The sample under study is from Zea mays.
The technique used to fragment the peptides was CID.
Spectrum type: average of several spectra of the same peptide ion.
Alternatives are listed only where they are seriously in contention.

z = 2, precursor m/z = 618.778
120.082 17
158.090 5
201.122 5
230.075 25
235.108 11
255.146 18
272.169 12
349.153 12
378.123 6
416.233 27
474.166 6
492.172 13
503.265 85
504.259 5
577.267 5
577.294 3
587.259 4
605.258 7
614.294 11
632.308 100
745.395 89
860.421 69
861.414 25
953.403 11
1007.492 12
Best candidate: GGDFDLESGSPR - secure
PTMs: none
Elemental formula: C51H77N15O21
Bonds covered: 7 of 11
Order taken from the database: G1-D3, G9-S10, P11-R12
Fragment annotation:
120.082 → imm F
158.090 → y1-NH3
230.075 → b3
255.146 → y2-NH3
272.169 → y2
416.233 → y4
474.166 → b5-H2O
492.172 → b5
503.265 → y5
504.259 → y9++
577.267 → a6
587.259 → b6-H2O
605.258 → b6
614.294 → y6-H2O
632.308 → y6
745.395 → y7
860.421 → y8
861.414 → y8 iso1
1007.492 → y9